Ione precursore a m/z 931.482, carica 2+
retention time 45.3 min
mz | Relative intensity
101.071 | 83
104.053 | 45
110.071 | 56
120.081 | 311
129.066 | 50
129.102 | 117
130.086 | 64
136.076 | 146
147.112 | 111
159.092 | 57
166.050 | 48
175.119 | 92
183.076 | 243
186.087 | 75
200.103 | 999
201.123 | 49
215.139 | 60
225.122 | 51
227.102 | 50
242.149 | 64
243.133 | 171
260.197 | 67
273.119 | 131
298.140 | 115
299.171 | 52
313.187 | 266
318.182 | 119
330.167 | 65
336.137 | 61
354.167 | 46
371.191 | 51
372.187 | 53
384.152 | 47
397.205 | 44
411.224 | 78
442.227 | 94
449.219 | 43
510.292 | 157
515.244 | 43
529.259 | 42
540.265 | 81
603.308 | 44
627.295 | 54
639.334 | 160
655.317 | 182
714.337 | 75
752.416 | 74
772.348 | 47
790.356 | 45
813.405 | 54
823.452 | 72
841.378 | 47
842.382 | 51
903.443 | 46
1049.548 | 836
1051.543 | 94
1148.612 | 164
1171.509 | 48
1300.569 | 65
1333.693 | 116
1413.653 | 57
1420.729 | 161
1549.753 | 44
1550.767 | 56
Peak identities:
147.112  y1 +K
260.197  y2 +L
510.292  y4 +SY
639.334  y5 +E
752.416  y6 +I
823.452  y7 +A
1049.548  y9 +PE
1148.612  y10 +V
1333.693  y12 +GQ
1420.729  y13 +S
1549.753  y14 +E
200.103  b2 +AQ
313.187  b3 +L
442.227  b4 +E
529.259  b5 +S
714.337  b7 +GQ
813.405  b8 +V
129.102  y1-H2O
130.086  y1-NH3
183.076  b2-NH3
186.087  int. GQ
215.139  int. LE-CO
225.122  int. LE-H2O
227.102  int. PE
242.149  int. QL
243.133  int. LE
273.119  int. SGQ
298.140  int. PEA
330.167  int. LES
371.191  int. QLE
372.187  int. SGQV
397.205  int. VPEA
411.224  int. PEAI
540.265  int. PEAIE
627.295  int. PEAIES
101.071  imm Q
136.076  imm Y
1550.767  y14 M+1
What it could be:
1. AQLESGQVPEAIESYLK [secure]
Molecular formula: C82H132N20O29 | Calculated monoisotopic mass: 1860.9469 Da | Share of listed intensity explained: 74% | Order taken from the database: A1-Q2, G6-Q7, P9-E10, S14-Y15

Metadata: The sample originates from Prorocentrum donghaiense. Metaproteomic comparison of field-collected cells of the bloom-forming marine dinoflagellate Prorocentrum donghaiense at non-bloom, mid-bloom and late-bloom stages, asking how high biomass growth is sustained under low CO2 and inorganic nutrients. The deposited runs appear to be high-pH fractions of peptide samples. Conditions of this sample: material: cells (field phytoplankton); setting: coastal sea, dinoflagellate bloom area; extract: tryptic peptides, high-pH reversed-phase fraction. Proteolysis was carried out with trypsin. The mass spectrometer used was Q Exactive HF, with HCD as the fragmentation method.